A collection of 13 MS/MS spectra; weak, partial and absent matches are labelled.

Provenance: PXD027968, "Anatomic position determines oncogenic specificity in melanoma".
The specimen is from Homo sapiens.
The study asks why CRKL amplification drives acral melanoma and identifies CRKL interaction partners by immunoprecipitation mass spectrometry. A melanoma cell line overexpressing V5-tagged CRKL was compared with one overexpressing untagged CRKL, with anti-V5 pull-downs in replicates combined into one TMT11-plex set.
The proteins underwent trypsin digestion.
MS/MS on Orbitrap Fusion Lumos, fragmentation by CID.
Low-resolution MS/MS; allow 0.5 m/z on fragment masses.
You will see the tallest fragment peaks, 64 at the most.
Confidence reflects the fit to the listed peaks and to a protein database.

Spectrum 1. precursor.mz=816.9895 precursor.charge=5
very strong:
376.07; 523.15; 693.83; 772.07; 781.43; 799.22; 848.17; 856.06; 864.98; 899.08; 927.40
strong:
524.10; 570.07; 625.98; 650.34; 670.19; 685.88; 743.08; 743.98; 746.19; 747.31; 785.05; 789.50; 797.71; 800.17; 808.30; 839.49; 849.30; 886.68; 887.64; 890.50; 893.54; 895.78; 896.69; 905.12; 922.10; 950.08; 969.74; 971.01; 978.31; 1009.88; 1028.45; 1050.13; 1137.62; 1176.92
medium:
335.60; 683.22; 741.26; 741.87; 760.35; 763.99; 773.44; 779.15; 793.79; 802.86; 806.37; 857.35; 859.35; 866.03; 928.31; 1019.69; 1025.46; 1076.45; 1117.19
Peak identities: y1 = 376.07, y2 = 523.15, y3 = 670.19, y3++ = 335.60, y4 = 799.22, y9++ = 650.34, y10++ = 693.83, y14++ = 864.98, b6 = 848.17, b8 = 1050.13, b20++ = 1176.92, y2 iso1 = 524.10, y4 iso1 = 800.17, b6 iso1 = 849.30
Potential peptides:
* [+229.1629]-TDADSESDNSDNNTIFVQGLGEGVSTDQVGEFFK[+229.1629] [very likely]
Precursor error: -0.4 ppm | Matched intensity: 32% | Cleavages seen: 9 of 33

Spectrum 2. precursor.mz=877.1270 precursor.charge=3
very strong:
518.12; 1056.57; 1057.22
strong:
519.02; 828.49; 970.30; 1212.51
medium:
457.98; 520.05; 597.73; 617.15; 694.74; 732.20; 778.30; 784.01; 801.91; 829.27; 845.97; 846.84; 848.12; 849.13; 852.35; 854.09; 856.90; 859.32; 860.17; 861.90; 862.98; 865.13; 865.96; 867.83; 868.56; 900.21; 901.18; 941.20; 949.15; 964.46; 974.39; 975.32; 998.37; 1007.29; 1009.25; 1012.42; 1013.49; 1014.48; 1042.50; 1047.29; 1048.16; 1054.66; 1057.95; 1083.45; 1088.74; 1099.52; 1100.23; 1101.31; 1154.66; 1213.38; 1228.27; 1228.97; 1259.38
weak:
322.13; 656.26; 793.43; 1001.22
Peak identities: y2 = 322.13, y4 = 518.12, y5 = 617.15, y6 = 732.20, y9 = 974.39, b4 = 656.26, b7 = 1012.42, b8 = 1099.52, b9 = 1212.51, b13++ = 828.49, b17++ = 1007.29, b18++ = 1056.57, b20++ = 1154.66, y4 iso1 = 519.02, b9 iso1 = 1213.38
Potential peptides:
* [+229.1629]-VEPTQDISISDQLGGQDVPVFR [near certain]
Precursor error: -0.2 ppm | Matched intensity: 43% | Cleavages seen: 9 of 21

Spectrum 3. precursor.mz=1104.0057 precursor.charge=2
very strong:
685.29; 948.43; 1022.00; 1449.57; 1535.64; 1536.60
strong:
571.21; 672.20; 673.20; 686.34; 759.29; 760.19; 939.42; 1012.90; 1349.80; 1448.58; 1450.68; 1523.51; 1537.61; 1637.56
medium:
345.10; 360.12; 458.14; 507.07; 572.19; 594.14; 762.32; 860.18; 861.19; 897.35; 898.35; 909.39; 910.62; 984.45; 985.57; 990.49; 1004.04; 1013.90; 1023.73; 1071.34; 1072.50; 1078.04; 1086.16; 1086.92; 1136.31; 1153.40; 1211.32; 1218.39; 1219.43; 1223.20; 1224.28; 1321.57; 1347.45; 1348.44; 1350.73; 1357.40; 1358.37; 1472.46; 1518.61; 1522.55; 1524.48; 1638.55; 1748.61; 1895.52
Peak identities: y5 = 672.20, y6 = 759.29, y7 = 860.18, y9 = 1136.31, y13 = 1522.55, b1 = 345.10, b2 = 458.14, b3 = 571.21, b4 = 685.29, b6 = 897.35, b7 = 984.45, b8 = 1071.34, b9 = 1218.39, b10 = 1347.45, b11 = 1448.58, b12 = 1535.64, b12-NH3 = 1518.61, b3 iso1 = 572.19, b4 iso1 = 686.34, b7 iso1 = 985.57
Potential peptides:
* [+229.1629]-DILNPDSSM[+15.9949]ETSPDFFF [near certain]
Precursor error: -0.5 ppm | Matched intensity: 34% | Cleavages seen: 11 of 16

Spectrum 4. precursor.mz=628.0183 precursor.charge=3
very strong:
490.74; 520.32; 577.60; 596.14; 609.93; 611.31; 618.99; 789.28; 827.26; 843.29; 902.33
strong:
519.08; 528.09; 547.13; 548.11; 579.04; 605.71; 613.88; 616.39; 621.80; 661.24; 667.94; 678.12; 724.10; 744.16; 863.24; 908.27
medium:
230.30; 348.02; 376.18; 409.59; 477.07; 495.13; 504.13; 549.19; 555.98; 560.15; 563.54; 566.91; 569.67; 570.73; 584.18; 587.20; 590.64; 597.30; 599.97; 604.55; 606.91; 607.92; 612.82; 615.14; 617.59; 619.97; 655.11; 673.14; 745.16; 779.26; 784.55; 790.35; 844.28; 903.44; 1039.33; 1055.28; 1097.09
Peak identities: y4 = 548.11, y5 = 661.24, y6 = 789.28, y7 = 902.33, y8 = 1039.33, y8++ = 520.32, y9++ = 569.67, y10++ = 605.71, b5 = 673.14, b6 = 744.16, b7 = 843.29, b8++ = 490.74, b9++ = 547.13, b10++ = 611.31, b11++ = 667.94, y4 iso1 = 549.19, b6 iso1 = 745.16, y6 iso1 = 790.35, b7 iso1 = 844.28, y7 iso1 = 903.44
Potential peptides:
* [+229.1629]-DVGATAVHIQLIMER [near certain]
Precursor error: -0.8 ppm | Matched intensity: 39% | Cleavages seen: 7 of 14

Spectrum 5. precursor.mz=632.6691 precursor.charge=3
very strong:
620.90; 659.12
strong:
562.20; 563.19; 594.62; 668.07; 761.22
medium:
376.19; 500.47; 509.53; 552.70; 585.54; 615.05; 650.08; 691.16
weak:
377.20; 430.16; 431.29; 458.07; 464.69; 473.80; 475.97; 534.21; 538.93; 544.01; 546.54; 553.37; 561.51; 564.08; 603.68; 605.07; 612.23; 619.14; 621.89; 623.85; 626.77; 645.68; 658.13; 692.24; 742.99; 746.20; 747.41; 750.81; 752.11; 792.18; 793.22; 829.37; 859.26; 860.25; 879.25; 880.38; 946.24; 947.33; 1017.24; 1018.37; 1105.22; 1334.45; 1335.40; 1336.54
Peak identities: y1 = 376.19, y2 = 562.20, y3 = 691.16, y5 = 879.25, b5 = 746.20, b6 = 859.26, b7++ = 473.80, b9++ = 552.70, b11++ = 668.07, b12++ = 761.22, b7-H2O++ = 464.69, b8-H2O++ = 500.47, b11-H2O++ = 659.12, b10-H2O++ or b10-NH3++ = 594.62, y1 iso1 = 377.20
Potential peptides:
* [+229.1629]-SGWGELSASTEWK[+229.1629] [very likely]
Precursor error: +1.3 ppm | Matched intensity: 51% | Cleavages seen: 8 of 12

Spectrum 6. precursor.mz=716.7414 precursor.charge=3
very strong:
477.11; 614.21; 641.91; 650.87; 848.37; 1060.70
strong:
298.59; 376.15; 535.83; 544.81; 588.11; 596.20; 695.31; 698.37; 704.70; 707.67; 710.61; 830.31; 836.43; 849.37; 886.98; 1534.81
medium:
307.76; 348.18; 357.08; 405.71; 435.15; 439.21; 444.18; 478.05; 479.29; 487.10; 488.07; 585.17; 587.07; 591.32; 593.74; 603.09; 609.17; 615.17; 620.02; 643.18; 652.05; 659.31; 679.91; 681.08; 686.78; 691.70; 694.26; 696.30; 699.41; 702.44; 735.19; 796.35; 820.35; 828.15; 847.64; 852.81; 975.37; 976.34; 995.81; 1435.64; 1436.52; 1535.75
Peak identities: y1 = 376.15, y2 = 477.11, y3 = 614.21, y3++ = 307.76, y4++ = 357.08, y6 = 975.37, y6++ = 488.07, y7++ = 544.81, y9++ = 650.87, y10++ = 707.67, y13++ = 852.81, b2 = 444.18, b3 = 591.32, b5 = 735.19, b6 = 848.37, b8 = 1060.70, b11 = 1435.64, b12 = 1534.81, b13++ = 836.43, b14++ = 886.98, y3-H2O = 596.20, y4-H2O = 695.31, y5-H2O++ = 405.71, y7-H2O++ = 535.83, y9-H2O++ = 641.91, y10-H2O++ = 698.37, b6-H2O = 830.31, a6 = 820.35, prec-H2O+++ = 710.61, y2 iso1 = 478.05, y3 iso1 = 615.17, y4-H2O iso1 = 696.30, b6 iso1 = 849.37, y6 iso1 = 976.34, b11 iso1 = 1436.52, b12 iso1 = 1535.75
Potential peptides:
* [+229.1629]-TIFGSIPDIFDVHTK[+229.1629] [near certain]
Precursor error: -0.4 ppm | Matched intensity: 74% | Cleavages seen: 10 of 14

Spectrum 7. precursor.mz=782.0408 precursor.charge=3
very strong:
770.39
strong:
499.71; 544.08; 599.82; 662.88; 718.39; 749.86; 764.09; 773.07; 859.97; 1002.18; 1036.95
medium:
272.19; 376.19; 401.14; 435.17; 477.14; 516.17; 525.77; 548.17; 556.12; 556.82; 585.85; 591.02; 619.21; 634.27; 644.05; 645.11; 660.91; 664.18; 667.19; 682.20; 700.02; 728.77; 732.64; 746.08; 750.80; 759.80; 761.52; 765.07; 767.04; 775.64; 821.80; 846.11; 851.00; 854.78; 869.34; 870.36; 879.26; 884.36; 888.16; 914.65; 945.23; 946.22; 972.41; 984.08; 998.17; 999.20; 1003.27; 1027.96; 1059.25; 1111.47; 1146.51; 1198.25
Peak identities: y2 = 272.19, y3 = 401.14, y6 = 644.05, y7 = 773.07, y8 = 888.16, y9 = 945.23, y10 = 1002.18, y11 = 1059.25, y12 = 1146.51, b3 = 544.08, b5 = 770.39, b6 = 869.34, b8 = 1111.47, b13++ = 728.77, b15++ = 851.00, b16++ = 879.26, b17++ = 914.65, b18++ = 972.41, b19++ = 1036.95, b10-H2O++ = 634.27, b11-H2O++ = 662.88, b19-H2O++ = 1027.96, y4 or a3 = 516.17, b6 iso1 = 870.36, y9 iso1 = 946.22, y10 iso1 = 1003.27
Potential peptides:
* [+229.1629]-SVQPEVELSSGGGDEGADEPR [near certain]
Precursor error: -1.0 ppm | Matched intensity: 50% | Cleavages seen: 15 of 20

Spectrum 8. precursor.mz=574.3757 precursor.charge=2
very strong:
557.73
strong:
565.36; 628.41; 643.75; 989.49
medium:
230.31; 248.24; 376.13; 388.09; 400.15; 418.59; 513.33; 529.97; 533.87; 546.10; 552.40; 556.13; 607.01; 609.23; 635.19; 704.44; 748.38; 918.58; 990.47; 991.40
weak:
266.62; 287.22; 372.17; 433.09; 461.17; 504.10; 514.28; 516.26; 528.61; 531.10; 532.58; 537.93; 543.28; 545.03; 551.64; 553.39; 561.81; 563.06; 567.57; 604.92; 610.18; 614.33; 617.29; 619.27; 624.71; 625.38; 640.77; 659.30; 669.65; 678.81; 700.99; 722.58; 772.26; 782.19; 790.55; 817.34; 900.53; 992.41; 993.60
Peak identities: y1 = 376.13, y2 = 433.09, y4 = 635.19, y5 = 748.38, b1 = 287.22, b2 = 400.15, b3 = 513.33, b4 = 614.33, b6 = 772.26, y3-H2O = 516.26, y4-H2O = 617.29, a2 = 372.17, prec-H2O++ = 565.36, b3 iso1 = 514.28
Potential peptides:
* [+229.1629]-GLLTTGK[+229.1629] [very likely]
Precursor error: -0.8 ppm | Matched intensity: 17% | Cleavages seen: 6 of 6

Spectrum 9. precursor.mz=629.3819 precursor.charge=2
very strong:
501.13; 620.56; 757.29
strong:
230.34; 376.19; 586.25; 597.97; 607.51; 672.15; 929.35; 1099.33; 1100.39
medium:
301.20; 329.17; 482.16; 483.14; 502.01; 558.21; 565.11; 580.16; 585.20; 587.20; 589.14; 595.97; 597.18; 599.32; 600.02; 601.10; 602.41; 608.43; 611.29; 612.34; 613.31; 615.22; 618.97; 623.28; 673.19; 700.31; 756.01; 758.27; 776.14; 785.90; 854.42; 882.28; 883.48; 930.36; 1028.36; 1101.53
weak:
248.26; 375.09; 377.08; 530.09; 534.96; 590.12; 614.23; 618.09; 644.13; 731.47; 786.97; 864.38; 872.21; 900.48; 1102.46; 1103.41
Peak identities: y1 = 376.19, y3 = 586.25, y4 = 700.31, y5 = 757.29, y7 = 929.35, b1 = 329.17, b3 = 501.13, b4 = 558.21, b5 = 672.15, b7 = 882.28, b3-H2O = 483.14, b7-H2O = 864.38, a1 = 301.20, prec-H2O++ = 620.56, y1 iso1 = 377.08, b3 iso1 = 502.01, y3 iso1 = 587.20, b5 iso1 = 673.19, y5 iso1 = 758.27, b7 iso1 = 883.48, y7 iso1 = 930.36
Potential peptides:
* [+229.1629]-VGDGNPLK[+229.1629] [near certain]
Precursor error: -0.1 ppm | Matched intensity: 55% | Cleavages seen: 5 of 7

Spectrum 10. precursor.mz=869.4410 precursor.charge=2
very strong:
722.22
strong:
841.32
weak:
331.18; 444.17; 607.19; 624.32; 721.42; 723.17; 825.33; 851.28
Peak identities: y4 = 721.42, y10++ = 624.32
Potential peptides:
* [+42.0106]-M[+15.9949]MLGPEGGEGFVVK[+229.1629] [long shot]
* [+42.0106]-MM[+15.9949]LGPEGGEGFVVK[+229.1629] [long shot]
The doubt is over which residue is modified.

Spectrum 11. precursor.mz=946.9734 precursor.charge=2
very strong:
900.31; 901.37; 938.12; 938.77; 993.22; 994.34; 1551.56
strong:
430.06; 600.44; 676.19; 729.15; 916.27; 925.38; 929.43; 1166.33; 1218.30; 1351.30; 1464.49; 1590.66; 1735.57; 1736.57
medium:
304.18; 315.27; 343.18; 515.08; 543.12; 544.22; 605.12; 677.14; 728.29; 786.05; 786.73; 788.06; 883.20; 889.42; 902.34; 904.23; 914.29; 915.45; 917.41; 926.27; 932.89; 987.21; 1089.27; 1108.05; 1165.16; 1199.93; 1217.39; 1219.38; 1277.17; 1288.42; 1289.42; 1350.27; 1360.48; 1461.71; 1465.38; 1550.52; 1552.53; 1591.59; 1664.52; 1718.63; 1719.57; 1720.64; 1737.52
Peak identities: y2 = 304.18, y5 = 605.12, y6 = 676.19, y9 = 993.22, y11 = 1165.16, y13 = 1350.27, y15 = 1550.52, b1 = 343.18, b2 = 430.06, b3 = 543.12, b4 = 600.44, b5 = 728.29, b7 = 900.31, b8 = 987.21, b10 = 1217.39, b11 = 1288.42, b15 = 1718.63, y7-NH3 = 788.06, y8-NH3 = 889.42, b7-NH3 = 883.20, a1 = 315.27, a3 = 515.08, prec-H2O++ = 938.12, prec-NH3++ = 938.77, y6 iso1 = 677.14, b11 iso1 = 1289.42
Potential peptides:
* [+229.1629]-LSLGQGDSTEAATEER [near certain]
Precursor error: -0.2 ppm | Matched intensity: 43% | Cleavages seen: 11 of 15

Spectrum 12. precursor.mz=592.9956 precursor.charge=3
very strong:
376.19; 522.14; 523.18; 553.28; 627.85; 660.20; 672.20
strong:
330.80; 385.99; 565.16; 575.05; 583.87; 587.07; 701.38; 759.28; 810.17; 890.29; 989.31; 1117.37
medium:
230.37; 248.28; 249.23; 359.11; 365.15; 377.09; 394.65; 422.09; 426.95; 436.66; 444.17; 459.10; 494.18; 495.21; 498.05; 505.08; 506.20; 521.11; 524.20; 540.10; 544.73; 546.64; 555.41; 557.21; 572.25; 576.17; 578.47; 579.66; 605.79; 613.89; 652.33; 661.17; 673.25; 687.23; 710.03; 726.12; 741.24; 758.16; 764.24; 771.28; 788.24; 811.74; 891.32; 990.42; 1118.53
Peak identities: y1 = 376.19, y2 = 523.18, y3 = 660.20, y3++ = 330.80, y4 = 788.24, y4++ = 394.65, y5++ = 444.17, y7++ = 553.28, y10++ = 710.03, b3 = 557.21, b4 = 672.20, b5 = 759.28, b6 = 890.29, b7 = 989.31, b7++ = 495.21, b8 = 1117.37, b9++ = 627.85, b10++ = 701.38, y2-NH3 = 506.20, y4-NH3 = 771.28, b5-H2O = 741.24, b6-H2O++ = 436.66, b1 or y1-NH3 = 359.11, prec-H2O+++ = 587.07, y1 iso1 = 377.09, y2 iso1 = 524.20, y3 iso1 = 661.17, b4 iso1 = 673.25, b6 iso1 = 891.32, b7 iso1 = 990.42, b8 iso1 = 1118.53
Potential peptides:
* [+229.1629]-EVVDSMVQHFK[+229.1629] [near certain]
Precursor error: +0.2 ppm | Matched intensity: 65% | Cleavages seen: 9 of 10

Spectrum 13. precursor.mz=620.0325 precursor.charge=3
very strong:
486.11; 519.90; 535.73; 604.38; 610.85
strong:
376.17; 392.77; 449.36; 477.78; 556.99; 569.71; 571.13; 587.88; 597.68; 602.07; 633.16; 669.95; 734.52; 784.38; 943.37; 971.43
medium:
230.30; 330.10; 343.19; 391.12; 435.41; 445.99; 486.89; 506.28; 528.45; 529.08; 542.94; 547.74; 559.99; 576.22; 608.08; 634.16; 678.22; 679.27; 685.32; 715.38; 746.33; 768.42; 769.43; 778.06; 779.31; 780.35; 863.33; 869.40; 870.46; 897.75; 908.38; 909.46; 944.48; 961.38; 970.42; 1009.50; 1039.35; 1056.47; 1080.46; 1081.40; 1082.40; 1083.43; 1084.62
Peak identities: y3 = 391.12, y4 = 519.90, y5 = 633.16, y6 = 746.33, y9 = 961.38, b4 = 685.32, b5 = 784.38, b6++ = 449.36, b7++ = 477.78, b8++ = 506.28, b11++ = 669.95, b12++ = 734.52, b13++ = 778.06, y10-H2O = 1056.47, b9-H2O++ = 547.74, b10-H2O++ = 604.38, a6 = 869.40, b9++ or b3 = 556.99, y5 iso1 = 634.16
Potential peptides:
* [+229.1629]-TLLQVLGGTILESER [very likely]
Precursor error: -0.9 ppm | Matched intensity: 37% | Cleavages seen: 10 of 14